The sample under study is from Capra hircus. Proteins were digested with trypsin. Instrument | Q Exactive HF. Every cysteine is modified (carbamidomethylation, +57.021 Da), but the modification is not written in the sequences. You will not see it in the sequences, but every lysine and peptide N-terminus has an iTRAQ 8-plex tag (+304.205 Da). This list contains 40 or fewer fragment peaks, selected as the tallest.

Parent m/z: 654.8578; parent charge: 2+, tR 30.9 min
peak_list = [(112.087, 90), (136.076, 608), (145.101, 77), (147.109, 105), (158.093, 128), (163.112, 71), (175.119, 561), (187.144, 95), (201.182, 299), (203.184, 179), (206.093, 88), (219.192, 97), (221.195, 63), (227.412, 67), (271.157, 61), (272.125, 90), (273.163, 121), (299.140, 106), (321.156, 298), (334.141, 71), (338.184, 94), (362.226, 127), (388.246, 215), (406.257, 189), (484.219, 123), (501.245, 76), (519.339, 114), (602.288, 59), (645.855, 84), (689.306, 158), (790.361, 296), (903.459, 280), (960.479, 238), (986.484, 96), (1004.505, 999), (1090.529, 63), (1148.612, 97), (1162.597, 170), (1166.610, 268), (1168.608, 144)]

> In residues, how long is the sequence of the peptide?
It contains 8 residues.

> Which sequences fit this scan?
1) TITSTYYR 99%

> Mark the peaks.
112.087 is imm R-NH3; 136.076 is imm Y; 158.093 is y1-NH3; 175.119 is y1; 321.156 is y2-NH3; 338.184 is y2; 406.257 is b1; 484.219 is y3-NH3; 501.245 is y3; 519.339 is b2; 602.288 is y4; 645.855 is p-H2O(2+); 790.361 is y6; 903.459 is y7

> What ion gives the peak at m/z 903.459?
The peak at m/z 903.459 is the ion y7, which here means the last 7 residues (ITSTYYR), charge 1+.

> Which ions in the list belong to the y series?
y1, y2, y3, y4, y6 and y7.

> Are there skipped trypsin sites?
Missed cleavages: none.

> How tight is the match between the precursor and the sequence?
A theoretical m/z of 654.8587 puts the error at -1.4 ppm.